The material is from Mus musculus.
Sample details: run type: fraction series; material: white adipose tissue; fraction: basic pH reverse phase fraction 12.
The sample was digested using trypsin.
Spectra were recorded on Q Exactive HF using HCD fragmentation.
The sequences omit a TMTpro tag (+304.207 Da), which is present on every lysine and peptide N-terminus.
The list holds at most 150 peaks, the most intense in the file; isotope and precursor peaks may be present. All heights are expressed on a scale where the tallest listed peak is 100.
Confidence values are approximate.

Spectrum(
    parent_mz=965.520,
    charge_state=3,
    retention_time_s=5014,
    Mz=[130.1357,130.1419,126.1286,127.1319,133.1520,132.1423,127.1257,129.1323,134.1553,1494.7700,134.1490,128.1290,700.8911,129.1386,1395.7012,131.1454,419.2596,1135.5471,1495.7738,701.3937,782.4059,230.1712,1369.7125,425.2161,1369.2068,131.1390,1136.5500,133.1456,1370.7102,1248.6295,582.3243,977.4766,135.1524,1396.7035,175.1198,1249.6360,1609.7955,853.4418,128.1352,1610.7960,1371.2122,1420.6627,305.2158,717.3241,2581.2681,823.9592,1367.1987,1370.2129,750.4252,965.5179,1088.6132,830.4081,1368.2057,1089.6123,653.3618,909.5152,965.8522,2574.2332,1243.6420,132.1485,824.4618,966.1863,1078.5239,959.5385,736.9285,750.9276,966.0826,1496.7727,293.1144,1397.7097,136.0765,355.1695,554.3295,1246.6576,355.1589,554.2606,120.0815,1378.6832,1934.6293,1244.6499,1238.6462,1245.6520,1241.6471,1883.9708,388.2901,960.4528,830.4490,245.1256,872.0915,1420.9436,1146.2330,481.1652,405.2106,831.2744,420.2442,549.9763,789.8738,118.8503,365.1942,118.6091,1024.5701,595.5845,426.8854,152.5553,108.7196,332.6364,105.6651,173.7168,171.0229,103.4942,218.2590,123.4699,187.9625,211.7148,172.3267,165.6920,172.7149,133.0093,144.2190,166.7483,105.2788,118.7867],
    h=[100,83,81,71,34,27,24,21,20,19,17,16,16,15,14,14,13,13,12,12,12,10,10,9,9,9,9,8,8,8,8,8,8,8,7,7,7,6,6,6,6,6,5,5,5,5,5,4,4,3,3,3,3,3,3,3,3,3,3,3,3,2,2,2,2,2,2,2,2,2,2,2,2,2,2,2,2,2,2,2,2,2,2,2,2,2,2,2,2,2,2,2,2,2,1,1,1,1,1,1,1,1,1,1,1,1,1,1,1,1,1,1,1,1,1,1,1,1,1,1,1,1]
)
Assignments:
  120.0815 F immonium
  126.1286 reporter
  127.1257 reporter
  127.1319 reporter
  128.1290 reporter
  128.1352 reporter
  129.1323 reporter
  129.1386 reporter
  130.1357 reporter
  130.1419 reporter
  131.1390 reporter
  131.1454 reporter
  132.1423 reporter
  132.1485 reporter
  133.1456 reporter
  133.1520 reporter
  134.1490 reporter
  134.1553 reporter
  135.1524 reporter
  136.0765 Y immonium
  175.1198 y1+
  245.1256 y2-NH3+
  293.1144 int. YE
  305.2158 intact tag
  419.2596 b1+
  425.2161 y3+
  554.2606 y4+
  554.3295 a2+
  582.3243 b2+
  653.3618 b3+
  700.8911 b7++
  701.3937 b7++ iso1
  717.3241 y5+
  750.4252 b8++
  750.9276 b8++ iso1
  782.4059 b4+
  823.9592 b9++
  824.4618 b9++ iso1
  830.4081 y6+
  853.4418 b5+
  959.5385 b12++
  960.4528 y7-NH3+
  965.5179 precursor+++
  965.8522 precursor+++ iso1
  966.1863 precursor+++ iso2
  977.4766 y7+
  1078.5239 y8+
  1135.5471 y9+
  1136.5500 y9+ iso1
  1238.6462 y18++
  1248.6295 y10+
  1249.6360 y10+ iso1
  1378.6832 y11-NH3+
  1395.7012 y11+
  1396.7035 y11+ iso1
  1397.7097 y11+ iso2
  1494.7700 y12+
  1495.7738 y12+ iso1
  1496.7727 y12+ iso2
  1609.7955 y13+
  1610.7960 y13+ iso1
ID: NYAEAKDVFLGTFLYEYSR (0.99)
Modified residues: only the fixed ones | Chemical formula: C123[13C]14H202N26[15N]4O38 | Monoisotopic mass: 2893.5147 Da | Measured neutral mass: 2893.538 Da | Stretches of unproven order: Y17-S18